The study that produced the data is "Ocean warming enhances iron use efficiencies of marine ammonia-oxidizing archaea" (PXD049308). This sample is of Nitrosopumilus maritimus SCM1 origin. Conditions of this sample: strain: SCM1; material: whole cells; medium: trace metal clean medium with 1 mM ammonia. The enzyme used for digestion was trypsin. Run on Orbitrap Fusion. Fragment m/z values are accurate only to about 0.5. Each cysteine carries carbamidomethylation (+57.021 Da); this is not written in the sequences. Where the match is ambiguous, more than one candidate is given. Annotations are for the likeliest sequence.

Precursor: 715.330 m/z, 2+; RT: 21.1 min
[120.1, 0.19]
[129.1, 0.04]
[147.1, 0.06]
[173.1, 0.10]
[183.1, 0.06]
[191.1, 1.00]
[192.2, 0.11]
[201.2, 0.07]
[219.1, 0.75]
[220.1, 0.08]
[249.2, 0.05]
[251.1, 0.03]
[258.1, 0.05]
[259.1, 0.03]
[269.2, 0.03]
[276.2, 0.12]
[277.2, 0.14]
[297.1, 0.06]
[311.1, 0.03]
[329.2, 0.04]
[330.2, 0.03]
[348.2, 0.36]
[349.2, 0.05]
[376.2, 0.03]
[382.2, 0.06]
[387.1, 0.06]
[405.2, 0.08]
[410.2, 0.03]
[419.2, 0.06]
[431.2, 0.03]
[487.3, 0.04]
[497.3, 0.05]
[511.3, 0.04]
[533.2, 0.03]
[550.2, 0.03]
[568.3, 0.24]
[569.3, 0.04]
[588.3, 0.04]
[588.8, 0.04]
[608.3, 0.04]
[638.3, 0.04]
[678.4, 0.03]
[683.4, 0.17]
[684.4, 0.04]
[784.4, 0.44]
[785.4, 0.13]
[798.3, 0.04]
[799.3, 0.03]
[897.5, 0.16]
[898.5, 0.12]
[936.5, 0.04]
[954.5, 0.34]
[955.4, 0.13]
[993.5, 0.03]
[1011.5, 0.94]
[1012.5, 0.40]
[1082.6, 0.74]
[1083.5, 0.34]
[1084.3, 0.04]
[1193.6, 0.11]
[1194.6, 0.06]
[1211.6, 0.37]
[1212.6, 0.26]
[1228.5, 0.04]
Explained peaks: 147.1 is y1 +K; 276.2 is y2 +E; 405.2 is y3 +E; 568.3 is y4 +Y; 683.4 is y5 +D; 784.4 is y6 +T; 897.5 is y7 +L; 954.5 is y8 +G; 1011.5 is y9 +G; 1082.6 is y10 +A; 1211.6 is y11 +E; 219.1 is b2 +AF; 348.2 is b3 +E; 419.2 is b4 +A; 533.2 is b6 +GG; 129.1 is y1-H2O; 258.1 is y2-H2O; 387.1 is y3-H2O; 550.2 is y4-H2O; 936.5 is y8-H2O; 993.5 is y9-H2O; 1193.6 is y11-H2O; 201.2 is b2-H2O; 191.1 is a2; 120.1 is imm(F); 569.3 is y4 isotope; 684.4 is y5 isotope; 785.4 is y6 isotope; 955.4 is y8 isotope; 1012.5 is y9 isotope; 1083.5 is y10 isotope; 1212.6 is y11 isotope
Possible identities:
* AFEAGGLTDYEEK (confidence 99%)
Calculated mass: 1428.6409 Da | Intensity explained: 83% | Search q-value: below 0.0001 | Source protein: Phosphoglycerate mutase (Nmar_0537, A9A220)